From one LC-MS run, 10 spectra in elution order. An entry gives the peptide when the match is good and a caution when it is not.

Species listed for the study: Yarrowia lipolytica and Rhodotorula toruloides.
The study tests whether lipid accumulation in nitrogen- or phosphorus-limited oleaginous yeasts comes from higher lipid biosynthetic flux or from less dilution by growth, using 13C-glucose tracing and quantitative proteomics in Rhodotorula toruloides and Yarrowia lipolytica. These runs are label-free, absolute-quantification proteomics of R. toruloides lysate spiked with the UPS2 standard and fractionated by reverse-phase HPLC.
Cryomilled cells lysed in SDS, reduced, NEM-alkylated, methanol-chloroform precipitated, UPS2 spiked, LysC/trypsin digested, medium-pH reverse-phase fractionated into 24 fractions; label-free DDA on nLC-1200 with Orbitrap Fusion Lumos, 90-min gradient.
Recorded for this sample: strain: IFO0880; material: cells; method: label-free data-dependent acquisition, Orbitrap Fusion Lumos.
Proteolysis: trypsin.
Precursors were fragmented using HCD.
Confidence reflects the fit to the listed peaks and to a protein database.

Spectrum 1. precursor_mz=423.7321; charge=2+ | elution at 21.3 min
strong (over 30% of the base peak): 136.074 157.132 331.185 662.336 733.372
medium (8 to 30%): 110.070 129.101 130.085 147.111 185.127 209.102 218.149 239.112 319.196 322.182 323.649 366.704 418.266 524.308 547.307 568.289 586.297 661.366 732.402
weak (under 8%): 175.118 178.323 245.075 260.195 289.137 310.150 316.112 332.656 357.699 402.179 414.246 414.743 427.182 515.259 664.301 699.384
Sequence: IADEVTAK (secure)
Marked peaks:
129.101 y1-H2O
130.085 y1-NH3
147.111 y1
157.132 a2
185.127 b2
218.149 y2
245.075 DE internal
316.112 ADE internal
319.196 y3
418.266 y4
547.307 y5
662.336 y6
733.372 y7

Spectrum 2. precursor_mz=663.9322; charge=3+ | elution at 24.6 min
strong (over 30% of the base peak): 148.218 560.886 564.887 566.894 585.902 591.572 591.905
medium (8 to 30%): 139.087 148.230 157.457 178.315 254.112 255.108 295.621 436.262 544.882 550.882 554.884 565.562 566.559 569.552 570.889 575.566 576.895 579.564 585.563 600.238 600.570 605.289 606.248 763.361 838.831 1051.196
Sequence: no reliable match

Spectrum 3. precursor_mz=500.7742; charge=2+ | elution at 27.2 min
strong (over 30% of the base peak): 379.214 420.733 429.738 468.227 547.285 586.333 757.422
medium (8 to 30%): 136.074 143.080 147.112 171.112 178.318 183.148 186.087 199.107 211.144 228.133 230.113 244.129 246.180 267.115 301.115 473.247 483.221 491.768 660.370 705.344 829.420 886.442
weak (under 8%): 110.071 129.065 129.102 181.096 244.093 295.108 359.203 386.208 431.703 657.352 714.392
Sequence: not identified

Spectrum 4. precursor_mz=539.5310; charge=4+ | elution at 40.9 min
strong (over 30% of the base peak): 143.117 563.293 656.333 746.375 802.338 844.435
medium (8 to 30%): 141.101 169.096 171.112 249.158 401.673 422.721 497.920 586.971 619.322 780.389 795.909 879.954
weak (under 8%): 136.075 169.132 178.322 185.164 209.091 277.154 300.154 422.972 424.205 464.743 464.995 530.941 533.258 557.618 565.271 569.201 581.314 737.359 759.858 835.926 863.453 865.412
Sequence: AVEPAPVSNEGPRRSFWQK (probable)
Marked peaks:
141.101 PA-CO internal
143.117 a2
169.096 PA internal
171.112 b2
300.154 b3
464.743 y16++++
464.995 y16++++ isotope
497.920 y12+++
530.941 y13+++
563.293 y14+++
581.314 y9++
586.971 y15+++
619.322 y16+++
746.375 y12++
795.909 y13++
835.926 y14-NH3++
844.435 y14++
879.954 y15++

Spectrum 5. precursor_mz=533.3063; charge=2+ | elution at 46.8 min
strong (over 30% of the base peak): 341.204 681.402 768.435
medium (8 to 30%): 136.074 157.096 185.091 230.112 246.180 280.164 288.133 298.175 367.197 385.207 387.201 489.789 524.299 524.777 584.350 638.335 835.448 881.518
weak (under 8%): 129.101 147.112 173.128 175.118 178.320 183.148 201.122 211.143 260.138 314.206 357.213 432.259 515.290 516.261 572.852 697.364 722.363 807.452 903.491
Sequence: SPLSPPQLAR (probable)
Marked peaks:
157.096 a2
173.128 LS-CO internal
175.118 y1
183.148 PL-CO internal
185.091 b2
201.122 LS internal
211.143 PL internal
280.164 b3-H2O
298.175 b3
341.204 y6++
357.213 a4
367.197 b4-H2O
385.207 b4
432.259 y8-H2O++
489.789 y9++
524.299 precursor-H2O++
584.350 y5
681.402 y6
768.435 y7
881.518 y8

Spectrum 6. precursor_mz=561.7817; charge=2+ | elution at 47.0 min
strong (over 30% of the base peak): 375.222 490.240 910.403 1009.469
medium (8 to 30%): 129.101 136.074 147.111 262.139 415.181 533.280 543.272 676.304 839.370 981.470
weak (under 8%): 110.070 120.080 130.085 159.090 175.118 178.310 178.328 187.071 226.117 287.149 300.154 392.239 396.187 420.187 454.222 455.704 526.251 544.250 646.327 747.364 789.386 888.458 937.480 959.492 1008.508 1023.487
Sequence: unidentified

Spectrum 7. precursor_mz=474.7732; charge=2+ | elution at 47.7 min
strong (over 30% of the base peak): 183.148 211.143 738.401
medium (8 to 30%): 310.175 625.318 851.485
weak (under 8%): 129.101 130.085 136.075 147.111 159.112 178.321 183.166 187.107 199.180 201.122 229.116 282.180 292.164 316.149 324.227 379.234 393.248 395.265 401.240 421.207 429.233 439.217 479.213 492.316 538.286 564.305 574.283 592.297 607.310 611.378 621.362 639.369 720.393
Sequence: PIISVEYK (probable)
Marked peaks:
129.101 y1-H2O
130.085 y1-NH3
136.075 immonium Y
147.111 y1
159.112 SV-CO internal
183.148 a2
187.107 SV internal
201.122 IS internal
211.143 b2
229.116 VE internal
292.164 y2-H2O
310.175 y2
316.149 SVE internal
324.227 b3
393.248 b4-H2O
421.207 y3-H2O
429.233 ISVE internal
439.217 y3
479.213 SVEY internal
492.316 b5-H2O
538.286 y4
607.310 y5-H2O
611.378 a6
621.362 b6-H2O
625.318 y5
639.369 b6
720.393 y6-H2O
738.401 y6
851.485 y7

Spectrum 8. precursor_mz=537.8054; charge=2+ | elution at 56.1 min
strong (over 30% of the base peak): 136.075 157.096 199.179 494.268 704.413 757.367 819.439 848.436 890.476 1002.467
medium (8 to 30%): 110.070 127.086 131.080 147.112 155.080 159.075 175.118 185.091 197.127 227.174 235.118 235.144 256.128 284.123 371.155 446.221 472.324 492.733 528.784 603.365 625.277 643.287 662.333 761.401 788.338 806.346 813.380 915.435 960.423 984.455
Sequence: LLSVTDELGK (favoured)
Marked peaks:
147.112 y1
199.179 a2
227.174 b2
662.333 y6
761.401 y7
848.436 y8

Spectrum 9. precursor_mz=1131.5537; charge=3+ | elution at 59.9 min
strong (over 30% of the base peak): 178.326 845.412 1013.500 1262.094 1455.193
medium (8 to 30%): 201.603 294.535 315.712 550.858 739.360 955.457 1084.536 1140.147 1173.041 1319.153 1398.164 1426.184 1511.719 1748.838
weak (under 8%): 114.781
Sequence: ALSVNGGSALPSRDGTPTPLGMNDAPAPASEAGSAR (uncertain)
Marked peaks:
845.412 y9
955.457 y20++
1013.500 y11
1084.536 y12
1262.094 y26++
1426.184 y30++
1511.719 y32++

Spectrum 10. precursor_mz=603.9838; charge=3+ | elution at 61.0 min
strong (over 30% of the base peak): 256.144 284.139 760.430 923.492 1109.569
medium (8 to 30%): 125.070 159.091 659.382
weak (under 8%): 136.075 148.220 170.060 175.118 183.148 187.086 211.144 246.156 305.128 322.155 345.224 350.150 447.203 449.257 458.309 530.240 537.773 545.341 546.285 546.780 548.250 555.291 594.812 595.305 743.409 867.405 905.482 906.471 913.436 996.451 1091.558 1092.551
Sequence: no confident match